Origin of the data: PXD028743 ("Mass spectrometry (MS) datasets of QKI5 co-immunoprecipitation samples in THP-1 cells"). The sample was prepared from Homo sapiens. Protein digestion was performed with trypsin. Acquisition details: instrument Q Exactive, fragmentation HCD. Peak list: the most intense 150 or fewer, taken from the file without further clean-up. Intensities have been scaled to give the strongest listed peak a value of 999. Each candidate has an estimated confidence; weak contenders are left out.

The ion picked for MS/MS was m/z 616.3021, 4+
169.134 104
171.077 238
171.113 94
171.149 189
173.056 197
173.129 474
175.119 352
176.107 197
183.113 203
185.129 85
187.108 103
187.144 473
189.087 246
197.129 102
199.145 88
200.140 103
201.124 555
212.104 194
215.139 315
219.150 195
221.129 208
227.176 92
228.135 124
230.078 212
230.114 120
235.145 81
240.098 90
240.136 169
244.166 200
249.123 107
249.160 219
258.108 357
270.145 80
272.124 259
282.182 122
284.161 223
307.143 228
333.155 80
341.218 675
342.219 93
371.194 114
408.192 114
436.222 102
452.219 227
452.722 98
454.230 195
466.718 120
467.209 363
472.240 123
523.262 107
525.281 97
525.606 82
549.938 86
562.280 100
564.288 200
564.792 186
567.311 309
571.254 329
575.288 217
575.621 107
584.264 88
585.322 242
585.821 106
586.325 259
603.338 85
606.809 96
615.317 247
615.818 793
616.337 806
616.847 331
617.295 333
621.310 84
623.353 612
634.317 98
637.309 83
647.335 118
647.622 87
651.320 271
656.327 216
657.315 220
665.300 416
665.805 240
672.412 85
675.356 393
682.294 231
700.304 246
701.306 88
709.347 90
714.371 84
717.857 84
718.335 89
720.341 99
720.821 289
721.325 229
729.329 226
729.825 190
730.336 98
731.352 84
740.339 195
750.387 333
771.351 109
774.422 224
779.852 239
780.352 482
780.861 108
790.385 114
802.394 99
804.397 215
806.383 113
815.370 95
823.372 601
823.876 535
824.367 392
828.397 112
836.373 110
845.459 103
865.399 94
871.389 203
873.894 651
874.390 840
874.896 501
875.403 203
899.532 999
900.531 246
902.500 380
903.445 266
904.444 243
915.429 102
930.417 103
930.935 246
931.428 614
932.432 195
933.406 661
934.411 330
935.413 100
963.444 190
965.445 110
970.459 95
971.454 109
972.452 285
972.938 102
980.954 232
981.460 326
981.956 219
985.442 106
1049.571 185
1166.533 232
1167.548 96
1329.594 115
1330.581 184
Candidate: LSSTLTLTSTQYNSHKEYTC[+57.0215]K
Certainty: 0.99
Calculated mass: 2461.1795 Da | Explained intensity: 30% | Peptide ends: one end was not made by the enzyme | Order taken from the database: L1-S2, S3-L5, N13-S14, C20-K21
Assignments:
173.129 → a2
183.113 → b2-18
201.124 → b2
270.145 → b3-18
307.143 → y2
371.194 → b4-18
408.192 → y3
571.254 → y4
585.322 → b6-18
603.338 → b6
665.300 → y10^2
665.805 → y10^2 13C
682.294 → y5-18
700.304 → y5
701.306 → y5 13C
720.821 → y11-17^2
721.325 → y11-17^2 13C
729.329 → y11^2
729.825 → y11^2 13C
771.351 → y12-17^2
779.852 → y12^2
823.372 → y13^2
823.876 → y13^2 13C
828.397 → y6
873.894 → y14^2
874.390 → y14^2 13C
874.896 → y14^2 13C2
875.403 → y14^2 13C3
930.417 → y15^2
965.445 → y7
972.452 → y16-17^2
980.954 → y16^2
981.460 → y16^2 13C
981.956 → y16^2 13C2
1166.533 → y9
1329.594 → y10